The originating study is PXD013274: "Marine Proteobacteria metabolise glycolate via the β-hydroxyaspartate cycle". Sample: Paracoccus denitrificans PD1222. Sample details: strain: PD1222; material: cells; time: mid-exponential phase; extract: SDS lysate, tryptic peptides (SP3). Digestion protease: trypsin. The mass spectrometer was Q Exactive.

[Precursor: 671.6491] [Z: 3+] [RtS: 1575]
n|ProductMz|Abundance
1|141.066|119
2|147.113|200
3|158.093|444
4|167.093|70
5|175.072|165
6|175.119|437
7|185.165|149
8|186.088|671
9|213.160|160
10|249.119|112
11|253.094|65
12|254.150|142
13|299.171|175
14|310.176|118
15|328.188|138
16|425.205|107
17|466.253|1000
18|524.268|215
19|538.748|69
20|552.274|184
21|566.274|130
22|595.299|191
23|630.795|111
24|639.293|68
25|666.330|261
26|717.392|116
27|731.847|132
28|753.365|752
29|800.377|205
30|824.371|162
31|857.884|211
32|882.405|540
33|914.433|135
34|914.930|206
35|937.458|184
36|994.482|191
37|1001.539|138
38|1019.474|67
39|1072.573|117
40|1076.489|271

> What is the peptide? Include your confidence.
NALDHC(cam)LIGHESAEPGHR, very strong

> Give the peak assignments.
y1 175.12 | y4 466.25 | y5 595.30 | y6 666.33 | y7 753.37 | y8 882.41 | y9 1019.47 | y10 1076.49 | y10²⁺ 538.75 | y13²⁺ 731.85 | y14²⁺ 800.38 | y15²⁺ 857.88 | y16²⁺ 914.43 | b2 186.09 | b3 299.17 | b7 824.37 | b8 937.46 | b9 994.48 | b10²⁺ 566.27 | b11²⁺ 630.80 | a2 158.09 | internal DH 253.09 | internal HC(cam)LI 524.27 | y16²⁺ iso1 914.93

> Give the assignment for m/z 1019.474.
Ion: y9. m/z: 1019.474. Corresponds to the last 9 residues (HESAEPGHR), charge 1+.

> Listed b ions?
b2, b3, b7, b8, b9, b10 and b11.

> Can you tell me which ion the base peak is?
The signal at m/z 466.253 corresponds to y4, namely the last 4 residues (PGHR), charge 1+.

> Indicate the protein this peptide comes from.
Nicotinate-nucleotide--dimethylbenzimidazole phosphoribosyltransferase (cobT, A1B2C3), residues 251 to 268.